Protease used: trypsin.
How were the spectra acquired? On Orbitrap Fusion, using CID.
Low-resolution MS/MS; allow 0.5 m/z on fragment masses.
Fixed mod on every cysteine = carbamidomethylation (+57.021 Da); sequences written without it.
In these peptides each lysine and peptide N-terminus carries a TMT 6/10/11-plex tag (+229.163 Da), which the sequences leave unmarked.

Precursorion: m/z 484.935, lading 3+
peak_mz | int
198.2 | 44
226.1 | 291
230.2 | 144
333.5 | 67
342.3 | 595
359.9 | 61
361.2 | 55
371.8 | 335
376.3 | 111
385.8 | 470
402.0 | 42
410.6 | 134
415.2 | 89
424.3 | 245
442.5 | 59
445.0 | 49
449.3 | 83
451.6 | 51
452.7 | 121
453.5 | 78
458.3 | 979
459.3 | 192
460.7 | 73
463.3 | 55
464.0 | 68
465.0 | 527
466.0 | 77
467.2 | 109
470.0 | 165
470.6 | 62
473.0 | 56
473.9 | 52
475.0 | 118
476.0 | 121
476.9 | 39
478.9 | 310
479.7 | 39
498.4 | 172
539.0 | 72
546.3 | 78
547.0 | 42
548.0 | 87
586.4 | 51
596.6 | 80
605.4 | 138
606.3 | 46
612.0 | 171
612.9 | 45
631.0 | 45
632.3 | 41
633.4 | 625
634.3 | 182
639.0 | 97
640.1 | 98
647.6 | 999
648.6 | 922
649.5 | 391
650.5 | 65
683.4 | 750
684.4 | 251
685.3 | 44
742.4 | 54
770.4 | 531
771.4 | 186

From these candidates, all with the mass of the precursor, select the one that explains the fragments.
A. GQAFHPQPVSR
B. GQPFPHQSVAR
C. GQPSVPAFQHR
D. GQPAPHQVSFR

(A)
The counts of b and y ions that match are 14 for A, 2 for B, 2 for C and 3 for D.

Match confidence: 99%
Fragment ions:
y3 +VSR	361.2
y4 +P	458.3
y5 +Q	586.4
y6 +P	683.4
y6^2+	342.3
y7^2+ +H	410.6
b2 +GQ	415.2
b4 +AF	633.4
b5 +H	770.4
b5^2+	385.8
b7^2+ +PQ	498.4
b8^2+ +P	547.0
b9^2+ +V	596.6
b10^2+ +S	640.1
precursor-18^3+	478.9
y4 isotope	459.3
b4 isotope	634.3
y6 isotope	684.4
b5 isotope	771.4